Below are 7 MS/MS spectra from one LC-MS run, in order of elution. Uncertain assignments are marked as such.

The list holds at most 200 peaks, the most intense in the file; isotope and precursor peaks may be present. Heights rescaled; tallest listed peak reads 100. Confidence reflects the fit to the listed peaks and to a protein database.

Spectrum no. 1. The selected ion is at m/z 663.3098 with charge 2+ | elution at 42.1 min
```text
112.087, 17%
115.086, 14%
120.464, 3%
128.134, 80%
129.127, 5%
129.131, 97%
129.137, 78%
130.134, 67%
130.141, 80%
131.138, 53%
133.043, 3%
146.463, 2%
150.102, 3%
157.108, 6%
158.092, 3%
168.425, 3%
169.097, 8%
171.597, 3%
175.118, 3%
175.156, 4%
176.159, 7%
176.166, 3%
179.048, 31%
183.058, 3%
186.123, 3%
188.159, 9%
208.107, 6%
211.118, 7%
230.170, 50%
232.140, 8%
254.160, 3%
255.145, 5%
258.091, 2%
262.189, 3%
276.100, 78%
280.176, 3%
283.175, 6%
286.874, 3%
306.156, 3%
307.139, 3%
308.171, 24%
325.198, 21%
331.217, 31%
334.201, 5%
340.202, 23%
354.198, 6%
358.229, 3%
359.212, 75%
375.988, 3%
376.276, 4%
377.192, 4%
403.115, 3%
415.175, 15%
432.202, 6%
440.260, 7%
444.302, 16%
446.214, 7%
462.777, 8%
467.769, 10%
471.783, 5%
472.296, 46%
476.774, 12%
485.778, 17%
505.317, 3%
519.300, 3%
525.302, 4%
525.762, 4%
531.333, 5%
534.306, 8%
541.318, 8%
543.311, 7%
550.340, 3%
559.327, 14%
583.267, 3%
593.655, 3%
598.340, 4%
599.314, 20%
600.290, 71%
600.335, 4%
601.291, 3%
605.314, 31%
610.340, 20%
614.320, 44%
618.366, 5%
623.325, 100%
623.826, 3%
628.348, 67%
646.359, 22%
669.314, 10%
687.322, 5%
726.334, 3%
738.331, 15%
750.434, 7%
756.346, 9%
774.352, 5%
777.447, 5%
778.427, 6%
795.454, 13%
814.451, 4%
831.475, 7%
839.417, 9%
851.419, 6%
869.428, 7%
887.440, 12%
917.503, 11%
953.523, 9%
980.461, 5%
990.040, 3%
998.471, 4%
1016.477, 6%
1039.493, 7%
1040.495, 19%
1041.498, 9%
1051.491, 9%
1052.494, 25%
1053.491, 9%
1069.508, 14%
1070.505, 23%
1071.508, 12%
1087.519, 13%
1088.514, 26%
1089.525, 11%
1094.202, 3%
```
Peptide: [TMT6plex]-EISS[Phospho]PARPC[Carbamidomethyl]
Confidence: strong, 90%
Other candidates: [TMT6plex]-EIS[Phospho]SPARPC[Carbamidomethyl] [very weak, 5%]
The fragments leave the site open.
Peaks accounted for (top candidate):
112.087  imm(R-NH3)
128.134  reporter ion
129.127  reporter ion
129.131  reporter ion
129.137  reporter ion
130.134  reporter ion
130.141  reporter ion
131.138  reporter ion
133.043  imm(C(cam))
169.097  internal PA
179.048  y1
230.170  intact tag
254.160  internal RP
258.091  y2-H2O
276.100  y2
325.198  internal PAR
331.217  a1
359.212  b1
415.175  y3-NH3
432.202  y3
444.302  a2
472.296  b2
476.774  b7-H3PO4 2+
525.302  b8-H3PO4 2+
525.762  b7 2+
531.333  a3
541.318  b3-H2O
559.327  b3
583.267  y5-NH3
600.290  y5
601.291  y5 M+1
614.320  prec-H3PO4 2+
628.348  b4-H3PO4
669.314  y6-H3PO4
756.346  y7-H3PO4
869.428  y8-H3PO4

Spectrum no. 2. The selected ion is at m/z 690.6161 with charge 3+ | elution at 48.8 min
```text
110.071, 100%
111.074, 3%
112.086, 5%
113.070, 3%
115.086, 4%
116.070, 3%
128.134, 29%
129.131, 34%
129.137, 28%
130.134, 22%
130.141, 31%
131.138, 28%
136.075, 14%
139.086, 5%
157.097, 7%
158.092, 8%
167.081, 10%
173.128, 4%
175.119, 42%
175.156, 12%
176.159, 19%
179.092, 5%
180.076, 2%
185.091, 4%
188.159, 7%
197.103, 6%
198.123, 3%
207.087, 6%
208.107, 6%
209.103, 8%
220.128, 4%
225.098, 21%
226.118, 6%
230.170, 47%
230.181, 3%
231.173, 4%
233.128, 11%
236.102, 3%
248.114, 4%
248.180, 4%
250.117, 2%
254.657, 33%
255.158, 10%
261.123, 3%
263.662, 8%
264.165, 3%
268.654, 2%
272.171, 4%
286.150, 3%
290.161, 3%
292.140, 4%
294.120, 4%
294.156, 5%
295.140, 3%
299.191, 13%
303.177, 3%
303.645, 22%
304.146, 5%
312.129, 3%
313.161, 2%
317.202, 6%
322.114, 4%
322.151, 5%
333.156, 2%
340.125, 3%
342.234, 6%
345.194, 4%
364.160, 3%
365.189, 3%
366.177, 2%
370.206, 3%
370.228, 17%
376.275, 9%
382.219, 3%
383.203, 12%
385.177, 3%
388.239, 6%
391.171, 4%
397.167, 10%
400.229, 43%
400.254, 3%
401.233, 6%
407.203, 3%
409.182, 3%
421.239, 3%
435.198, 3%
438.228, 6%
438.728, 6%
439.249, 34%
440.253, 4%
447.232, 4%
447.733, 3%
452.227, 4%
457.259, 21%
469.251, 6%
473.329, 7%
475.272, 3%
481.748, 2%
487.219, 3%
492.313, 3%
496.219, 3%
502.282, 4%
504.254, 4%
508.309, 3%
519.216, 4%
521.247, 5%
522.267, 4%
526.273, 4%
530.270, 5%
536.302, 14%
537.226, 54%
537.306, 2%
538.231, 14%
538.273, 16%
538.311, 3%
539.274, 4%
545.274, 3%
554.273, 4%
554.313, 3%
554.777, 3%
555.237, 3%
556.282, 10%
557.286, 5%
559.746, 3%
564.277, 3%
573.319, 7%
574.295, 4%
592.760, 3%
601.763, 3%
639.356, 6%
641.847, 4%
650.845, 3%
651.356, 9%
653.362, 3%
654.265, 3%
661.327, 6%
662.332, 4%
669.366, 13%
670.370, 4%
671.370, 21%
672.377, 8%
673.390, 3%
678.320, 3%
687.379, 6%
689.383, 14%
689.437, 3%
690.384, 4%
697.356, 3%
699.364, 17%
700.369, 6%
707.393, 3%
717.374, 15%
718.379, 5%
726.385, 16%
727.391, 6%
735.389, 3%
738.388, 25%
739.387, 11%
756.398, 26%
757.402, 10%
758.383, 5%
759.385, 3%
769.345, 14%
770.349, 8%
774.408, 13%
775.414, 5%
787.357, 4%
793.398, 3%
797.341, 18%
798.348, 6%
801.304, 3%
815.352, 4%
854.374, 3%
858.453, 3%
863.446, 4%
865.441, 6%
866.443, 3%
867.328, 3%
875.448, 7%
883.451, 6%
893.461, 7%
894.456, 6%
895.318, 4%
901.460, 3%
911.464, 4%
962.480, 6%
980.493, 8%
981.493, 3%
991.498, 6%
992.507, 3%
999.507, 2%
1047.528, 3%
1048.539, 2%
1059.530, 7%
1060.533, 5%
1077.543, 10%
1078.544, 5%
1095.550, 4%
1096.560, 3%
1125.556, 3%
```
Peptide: [TMT6plex]-SAS[Phospho]PY[Phospho]PSHSLSS[Phospho]PQR
Confidence: moderate, 70%
Other candidates: [TMT6plex]-SAS[Phospho]PYPS[Phospho]HSLSS[Phospho]PQR [very weak, 5%]; [TMT6plex]-SAS[Phospho]PY[Phospho]PSHS[Phospho]LSSPQR [very weak, 5%]; [TMT6plex]-S[Phospho]ASPY[Phospho]PSHSLSS[Phospho]PQR [very weak, 5%]
The fragments leave the site open.
Peaks accounted for (top candidate):
110.071  imm(H)
111.074  imm(H) M+1
112.086  imm(R-NH3)
128.134  reporter ion
129.131  reporter ion
129.137  reporter ion
130.134  reporter ion
130.141  reporter ion
131.138  reporter ion
136.075  imm(Y)
158.092  y1-NH3
175.119  y1
230.170  intact tag
231.173  intact tag M+1
286.150  y2-NH3
294.120  internal SHS-H2O
303.177  y2
312.129  internal SHS
317.202  b1
322.151  internal PSH
370.228  b2-H2O
382.219  y3-H2O
383.203  y3-NH3
388.239  b2
400.229  y3
401.233  y3 M+1
409.182  internal PSHS
447.232  y8-H3PO4 2+
447.733  y8-H3PO4 2+ M+1
457.259  b3-H3PO4
469.251  y4-H3PO4
487.219  y8-H2O 2+
496.219  y8 2+
522.267  internal PSHSL
537.226  b3-H2O
538.231  b3-H2O M+1
554.313  b4-H3PO4
555.237  b3
556.282  y5-H3PO4
557.286  y5-H3PO4 M+1
559.746  b8-H3PO4 2+
654.265  y5
669.366  y6-H3PO4
670.370  y6-H3PO4 M+1
756.398  y7-H3PO4
757.402  y7-H3PO4 M+1
797.341  b5-H3PO4
798.348  b5-H3PO4 M+1
854.374  y7
867.328  a5
893.461  y8-H3PO4
895.318  b5
980.493  y9-H3PO4
981.493  y9-H3PO4 M+1
1077.543  y10-H3PO4
1078.544  y10-H3PO4 M+1

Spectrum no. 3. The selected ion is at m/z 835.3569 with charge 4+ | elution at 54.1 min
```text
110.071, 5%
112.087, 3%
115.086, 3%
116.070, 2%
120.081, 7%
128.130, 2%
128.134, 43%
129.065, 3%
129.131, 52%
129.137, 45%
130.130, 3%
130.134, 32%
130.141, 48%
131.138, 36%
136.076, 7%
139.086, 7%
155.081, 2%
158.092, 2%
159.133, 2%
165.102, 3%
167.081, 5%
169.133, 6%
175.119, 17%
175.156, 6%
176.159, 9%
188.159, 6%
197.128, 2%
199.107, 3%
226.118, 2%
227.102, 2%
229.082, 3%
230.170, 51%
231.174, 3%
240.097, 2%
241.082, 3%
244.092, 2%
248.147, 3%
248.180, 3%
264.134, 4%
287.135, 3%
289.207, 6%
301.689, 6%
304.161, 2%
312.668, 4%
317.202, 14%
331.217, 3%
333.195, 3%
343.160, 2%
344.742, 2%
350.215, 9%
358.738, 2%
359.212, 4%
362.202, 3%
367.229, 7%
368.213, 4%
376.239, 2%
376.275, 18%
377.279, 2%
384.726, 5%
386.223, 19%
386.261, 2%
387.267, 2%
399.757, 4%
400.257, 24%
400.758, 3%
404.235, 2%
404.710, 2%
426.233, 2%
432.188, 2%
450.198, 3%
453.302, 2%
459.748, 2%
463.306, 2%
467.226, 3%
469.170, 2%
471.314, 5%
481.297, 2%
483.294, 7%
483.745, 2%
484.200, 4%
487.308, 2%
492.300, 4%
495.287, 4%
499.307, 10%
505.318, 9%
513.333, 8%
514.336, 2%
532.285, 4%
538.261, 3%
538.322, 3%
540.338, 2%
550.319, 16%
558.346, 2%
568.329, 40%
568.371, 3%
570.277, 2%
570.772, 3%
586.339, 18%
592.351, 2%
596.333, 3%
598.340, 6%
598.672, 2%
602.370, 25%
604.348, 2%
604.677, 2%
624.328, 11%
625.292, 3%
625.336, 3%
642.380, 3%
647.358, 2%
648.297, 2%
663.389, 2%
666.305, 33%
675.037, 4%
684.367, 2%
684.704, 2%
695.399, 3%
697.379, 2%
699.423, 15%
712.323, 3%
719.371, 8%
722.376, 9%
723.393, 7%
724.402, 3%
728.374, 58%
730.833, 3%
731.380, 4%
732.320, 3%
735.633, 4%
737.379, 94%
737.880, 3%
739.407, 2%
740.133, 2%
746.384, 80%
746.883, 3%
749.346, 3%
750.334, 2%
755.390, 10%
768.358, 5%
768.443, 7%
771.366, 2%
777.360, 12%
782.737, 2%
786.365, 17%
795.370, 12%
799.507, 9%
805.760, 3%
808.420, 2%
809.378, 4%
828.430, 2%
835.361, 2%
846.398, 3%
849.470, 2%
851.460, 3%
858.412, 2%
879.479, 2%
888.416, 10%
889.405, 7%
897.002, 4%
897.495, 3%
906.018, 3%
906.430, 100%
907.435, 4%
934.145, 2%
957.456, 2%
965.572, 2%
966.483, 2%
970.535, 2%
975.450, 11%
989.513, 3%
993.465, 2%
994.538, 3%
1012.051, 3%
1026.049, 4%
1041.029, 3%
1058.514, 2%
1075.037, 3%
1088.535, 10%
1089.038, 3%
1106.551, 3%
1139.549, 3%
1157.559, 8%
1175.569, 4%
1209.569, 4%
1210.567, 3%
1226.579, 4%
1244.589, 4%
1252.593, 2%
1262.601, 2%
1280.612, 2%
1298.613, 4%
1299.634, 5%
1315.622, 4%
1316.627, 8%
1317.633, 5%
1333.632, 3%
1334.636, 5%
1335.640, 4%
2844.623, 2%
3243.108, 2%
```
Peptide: [TMT6plex]-HQEVQDQDPVFQGS[Phospho]DSSGYQS[Phospho]DHK[TMT6plex] isolated at M+2
Confidence: very weak, 10%
Other candidates: [TMT6plex]-HQEVQDQDPVFQGSDSSGY[Phospho]QS[Phospho]DHK[TMT6plex] isolated at M+2 [very weak, 10%]; [TMT6plex]-HQEVQDQDPVFQGSDS[Phospho]SGYQS[Phospho]DHK[TMT6plex] isolated at M+2 [very weak, 10%]; [TMT6plex]-HQEVQDQDPVFQ[Deamidated]GS[Phospho]DSSGYQS[Phospho]DHK[TMT6plex] isolated at M+1 [very weak, 5%]
Peaks accounted for (top candidate):
110.071  imm(H)
120.081  imm(F)
128.130  reporter ion
128.134  reporter ion
129.131  reporter ion
129.137  reporter ion
130.130  reporter ion
130.134  reporter ion
130.141  reporter ion
131.138  reporter ion
136.076  imm(Y)
230.170  intact tag
231.174  intact tag M+1
248.147  b2 2+
312.668  b3 2+
362.202  b4 2+
367.229  b1
376.275  y1
377.279  y1 M+1
426.233  b5 2+
483.745  b6 2+
495.287  b2
513.333  y2
514.336  y2 M+1
596.333  a3
624.328  b3
625.336  b3 M+1
695.399  a4
697.379  y4-H3PO4
723.393  b4
724.402  b4 M+1
851.460  b5
966.483  b6
1209.569  b8
1210.567  b8 M+1

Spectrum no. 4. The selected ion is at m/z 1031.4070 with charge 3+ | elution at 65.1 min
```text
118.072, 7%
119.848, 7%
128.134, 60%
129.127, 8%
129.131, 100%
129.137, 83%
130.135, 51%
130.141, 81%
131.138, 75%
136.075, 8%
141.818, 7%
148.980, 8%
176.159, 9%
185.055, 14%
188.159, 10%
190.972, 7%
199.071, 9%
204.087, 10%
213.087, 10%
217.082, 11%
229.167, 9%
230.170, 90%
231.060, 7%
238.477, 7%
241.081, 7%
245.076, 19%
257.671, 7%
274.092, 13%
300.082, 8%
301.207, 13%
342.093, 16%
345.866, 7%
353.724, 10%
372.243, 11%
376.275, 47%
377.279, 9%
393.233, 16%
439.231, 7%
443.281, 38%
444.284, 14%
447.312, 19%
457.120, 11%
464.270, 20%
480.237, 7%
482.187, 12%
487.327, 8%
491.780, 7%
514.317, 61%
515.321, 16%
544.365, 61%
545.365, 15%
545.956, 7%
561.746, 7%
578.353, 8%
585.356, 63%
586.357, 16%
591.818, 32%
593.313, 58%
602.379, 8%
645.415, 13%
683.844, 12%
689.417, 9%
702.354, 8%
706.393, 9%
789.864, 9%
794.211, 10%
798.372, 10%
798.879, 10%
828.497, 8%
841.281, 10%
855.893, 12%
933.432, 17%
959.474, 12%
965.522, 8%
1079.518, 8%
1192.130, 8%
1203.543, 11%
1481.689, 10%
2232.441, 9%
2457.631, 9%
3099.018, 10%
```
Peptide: [TMT6plex]-YAEIS[Phospho]S[Phospho]DEDNDS[Phospho]DEAFESSRK[TMT6plex]
Confidence: strong, 95%
Peaks accounted for:
128.134  reporter ion
129.127  reporter ion
129.131  reporter ion
129.137  reporter ion
130.135  reporter ion
130.141  reporter ion
131.138  reporter ion
136.075  imm(Y)
230.170  intact tag
353.724  y4 2+
376.275  y1
377.279  y1 M+1
393.233  b1
464.270  b2
491.780  y6 2+
591.818  y8 2+
593.313  b3
602.379  y3-NH3
683.844  y10-H3PO4 2+
689.417  y4-NH3
706.393  b4
798.372  y12-H3PO4 2+
798.879  y12-H3PO4 2+ M+1
855.893  y13-H3PO4 2+
965.522  y6-NH3

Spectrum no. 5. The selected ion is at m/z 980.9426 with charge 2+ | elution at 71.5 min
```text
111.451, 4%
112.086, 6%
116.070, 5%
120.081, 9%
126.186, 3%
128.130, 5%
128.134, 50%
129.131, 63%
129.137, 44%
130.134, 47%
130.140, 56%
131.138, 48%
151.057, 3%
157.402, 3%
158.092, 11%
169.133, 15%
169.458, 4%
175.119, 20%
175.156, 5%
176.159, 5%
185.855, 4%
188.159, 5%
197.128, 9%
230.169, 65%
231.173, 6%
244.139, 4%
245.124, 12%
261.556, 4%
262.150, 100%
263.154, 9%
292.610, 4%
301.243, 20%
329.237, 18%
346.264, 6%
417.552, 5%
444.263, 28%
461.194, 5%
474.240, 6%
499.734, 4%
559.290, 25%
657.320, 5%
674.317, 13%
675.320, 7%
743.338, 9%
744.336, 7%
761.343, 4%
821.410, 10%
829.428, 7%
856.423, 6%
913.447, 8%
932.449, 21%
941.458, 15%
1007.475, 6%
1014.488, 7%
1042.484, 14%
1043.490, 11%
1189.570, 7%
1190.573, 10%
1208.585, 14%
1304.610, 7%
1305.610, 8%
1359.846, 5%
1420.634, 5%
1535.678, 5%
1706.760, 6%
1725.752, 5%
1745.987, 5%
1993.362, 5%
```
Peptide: [TMT6plex]-VDDDSLGEFPVT[Phospho]N[Deamidated]SR
Confidence: strong, 85%
Peaks accounted for:
112.086  imm(R-NH3)
120.081  imm(F)
128.130  reporter ion
128.134  reporter ion
129.131  reporter ion
129.137  reporter ion
130.134  reporter ion
130.140  reporter ion
131.138  reporter ion
158.092  y1-NH3
169.133  internal PV-CO
175.119  y1
197.128  internal PV
230.169  intact tag
231.173  intact tag M+1
244.139  y2-H2O
245.124  y2-NH3
262.150  y2
263.154  y2 M+1
301.243  a1
329.237  b1
444.263  b2
559.290  b3
674.317  b4
675.320  b4 M+1
743.338  b5-H2O
744.336  b5-H2O M+1
761.343  b5
856.423  b6-H2O
913.447  b7-H2O
932.449  y8-H3PO4
1042.484  b8-H2O
1043.490  b8-H2O M+1
1304.610  b10
1305.610  b10 M+1

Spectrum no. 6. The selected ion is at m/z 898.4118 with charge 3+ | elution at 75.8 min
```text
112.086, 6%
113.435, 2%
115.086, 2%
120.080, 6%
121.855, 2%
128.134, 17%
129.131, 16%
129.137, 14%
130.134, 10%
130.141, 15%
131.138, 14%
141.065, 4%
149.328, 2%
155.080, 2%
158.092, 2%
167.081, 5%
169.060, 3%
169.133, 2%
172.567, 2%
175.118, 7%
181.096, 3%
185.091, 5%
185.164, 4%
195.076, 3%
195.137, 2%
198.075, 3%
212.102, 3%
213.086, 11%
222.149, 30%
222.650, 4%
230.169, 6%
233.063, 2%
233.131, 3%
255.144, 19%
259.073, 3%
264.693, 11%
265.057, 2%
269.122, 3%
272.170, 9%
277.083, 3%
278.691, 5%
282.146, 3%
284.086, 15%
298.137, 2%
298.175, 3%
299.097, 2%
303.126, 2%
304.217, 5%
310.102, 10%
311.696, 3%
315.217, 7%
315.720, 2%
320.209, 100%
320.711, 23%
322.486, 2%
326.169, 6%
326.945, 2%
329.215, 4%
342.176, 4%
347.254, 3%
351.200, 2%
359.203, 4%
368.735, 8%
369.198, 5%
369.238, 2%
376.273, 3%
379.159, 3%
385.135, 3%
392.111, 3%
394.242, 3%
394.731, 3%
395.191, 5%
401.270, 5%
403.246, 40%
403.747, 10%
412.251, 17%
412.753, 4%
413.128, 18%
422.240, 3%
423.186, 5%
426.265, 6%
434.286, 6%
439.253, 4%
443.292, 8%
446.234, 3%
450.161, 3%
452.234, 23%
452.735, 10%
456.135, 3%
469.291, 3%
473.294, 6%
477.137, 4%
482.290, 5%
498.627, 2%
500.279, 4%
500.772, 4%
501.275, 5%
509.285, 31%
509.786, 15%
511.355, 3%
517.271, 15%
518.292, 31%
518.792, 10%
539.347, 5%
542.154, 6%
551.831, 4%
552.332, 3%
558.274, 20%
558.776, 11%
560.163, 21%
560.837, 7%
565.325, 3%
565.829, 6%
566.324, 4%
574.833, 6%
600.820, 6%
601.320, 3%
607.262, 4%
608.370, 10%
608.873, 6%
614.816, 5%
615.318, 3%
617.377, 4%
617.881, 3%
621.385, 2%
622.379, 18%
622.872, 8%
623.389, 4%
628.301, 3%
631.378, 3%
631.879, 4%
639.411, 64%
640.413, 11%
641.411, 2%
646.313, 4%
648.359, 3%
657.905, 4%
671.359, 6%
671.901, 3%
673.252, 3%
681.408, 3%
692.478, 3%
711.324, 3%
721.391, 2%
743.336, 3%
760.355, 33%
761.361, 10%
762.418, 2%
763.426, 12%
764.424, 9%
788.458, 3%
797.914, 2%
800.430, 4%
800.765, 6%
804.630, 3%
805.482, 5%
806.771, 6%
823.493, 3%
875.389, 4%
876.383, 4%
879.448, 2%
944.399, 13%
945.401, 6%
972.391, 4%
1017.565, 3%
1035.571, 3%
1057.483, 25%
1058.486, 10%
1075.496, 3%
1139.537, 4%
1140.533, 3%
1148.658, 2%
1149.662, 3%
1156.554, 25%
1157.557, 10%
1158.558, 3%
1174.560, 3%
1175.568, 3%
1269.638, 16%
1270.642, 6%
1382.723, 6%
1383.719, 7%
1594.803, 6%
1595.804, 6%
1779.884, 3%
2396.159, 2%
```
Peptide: [TMT6plex]-GRLT[Phospho]PS[Phospho]PDIIVLS[Phospho]DNEASSPR
Confidence: very strong, 99%
Peaks accounted for:
112.086  imm(R-NH3)
128.134  reporter ion
129.131  reporter ion
129.137  reporter ion
130.134  reporter ion
130.141  reporter ion
131.138  reporter ion
158.092  y1-NH3
167.081  internal SP-H2O
175.118  y1
185.091  internal SP
213.086  internal PD
222.149  b2 2+
222.650  b2 2+ M+1
230.169  intact tag
255.144  y2-NH3
265.057  internal PS[Phospho]
272.170  y2
278.691  b3 2+
320.209  b4-H3PO4 2+
320.711  b4-H3PO4 2+ M+1
326.169  internal PDI
342.176  y3-NH3
359.203  y3
368.735  b5-H3PO4 2+
369.198  b4 2+
369.238  b5-H3PO4 2+ M+1
426.265  b2-NH3
439.253  internal PDII
443.292  b2
446.234  y4
452.234  b6-H3PO4 2+
452.735  b6-H3PO4 2+ M+1
477.137  internal PS[Phospho]PD
517.271  y5
539.347  b3-NH3
558.274  b8-H3PO4 2+
558.776  b8-H3PO4 2+ M+1
607.262  b8 2+
614.816  b9-H3PO4 2+
615.318  b9-H3PO4 2+ M+1
628.301  y6-H2O
639.411  b4-H3PO4
640.413  b4-H3PO4 M+1
641.411  b4-H3PO4 M+2
646.313  y6
671.359  b10-H3PO4 2+
743.336  y7-NH3
760.355  y7
761.361  y7 M+1
875.389  y8
944.399  y9-H3PO4
945.401  y9-H3PO4 M+1
1057.483  y10-H3PO4
1058.486  y10-H3PO4 M+1
1075.496  b17-H3PO4 2+
1156.554  y11-H3PO4
1157.557  y11-H3PO4 M+1
1158.558  y11-H3PO4 M+2
1269.638  y12-H3PO4
1270.642  y12-H3PO4 M+1
1382.723  y13-H3PO4
1383.719  y13-H3PO4 M+1
1594.803  y15-H3PO4
1595.804  y15-H3PO4 M+1

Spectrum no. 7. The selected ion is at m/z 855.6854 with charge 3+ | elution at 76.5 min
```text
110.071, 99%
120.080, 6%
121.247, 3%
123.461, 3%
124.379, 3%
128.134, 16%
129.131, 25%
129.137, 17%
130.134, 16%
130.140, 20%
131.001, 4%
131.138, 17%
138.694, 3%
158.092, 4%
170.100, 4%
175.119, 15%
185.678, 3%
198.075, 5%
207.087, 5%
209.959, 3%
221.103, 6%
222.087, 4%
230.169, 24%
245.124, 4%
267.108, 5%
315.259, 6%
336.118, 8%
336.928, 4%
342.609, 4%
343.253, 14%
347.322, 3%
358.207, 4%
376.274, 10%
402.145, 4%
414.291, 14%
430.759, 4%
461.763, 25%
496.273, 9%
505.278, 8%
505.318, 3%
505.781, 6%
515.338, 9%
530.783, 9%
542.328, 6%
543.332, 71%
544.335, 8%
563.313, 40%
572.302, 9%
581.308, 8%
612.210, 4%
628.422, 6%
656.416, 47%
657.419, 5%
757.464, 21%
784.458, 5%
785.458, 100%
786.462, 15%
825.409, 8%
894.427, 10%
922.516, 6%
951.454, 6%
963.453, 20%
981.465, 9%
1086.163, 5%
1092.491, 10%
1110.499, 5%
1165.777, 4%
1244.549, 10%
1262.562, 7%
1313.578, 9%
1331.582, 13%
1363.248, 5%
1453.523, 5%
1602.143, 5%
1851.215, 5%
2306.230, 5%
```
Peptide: [TMT6plex]-LAEIEHS[Phospho]ST[Phospho]ESS[Phospho]FDSTLSR
Confidence: very weak, 35%
Other candidates: [TMT6plex]-LAEIEHS[Phospho]S[Phospho]TESS[Phospho]FDSTLSR [very weak, 35%]; [TMT6plex]-LAEIEHSS[Phospho]T[Phospho]ESS[Phospho]FDSTLSR [very weak, 20%]
The fragments leave the site open.
Peaks accounted for (top candidate):
110.071  imm(H)
120.080  imm(F)
128.134  reporter ion
129.131  reporter ion
129.137  reporter ion
130.134  reporter ion
130.140  reporter ion
131.138  reporter ion
158.092  y1-NH3
175.119  y1
230.169  intact tag
245.124  y2-NH3
267.108  internal EH
315.259  a1
343.253  b1
358.207  y3-NH3
414.291  b2
461.763  b6 2+
496.273  b7-H3PO4 2+
515.338  a3
543.332  b3
544.335  b3 M+1
563.313  y5
628.422  a4
656.416  b4
657.419  b4 M+1
757.464  a5
785.458  b5
786.462  b5 M+1
825.409  y7
894.427  y8-H3PO4
922.516  b6
981.465  y9-H3PO4
1110.499  y10-H3PO4

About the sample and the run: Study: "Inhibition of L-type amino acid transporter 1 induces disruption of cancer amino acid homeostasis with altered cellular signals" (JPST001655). The sample comes from Homo sapiens. Sample details: material: biliary tract cancer cells; strain: KKU-100; time: 30 min; extract: Fe(III)-IMAC phosphopeptide enrichment. The digesting enzyme was trypsin. Instrument | Q Exactive.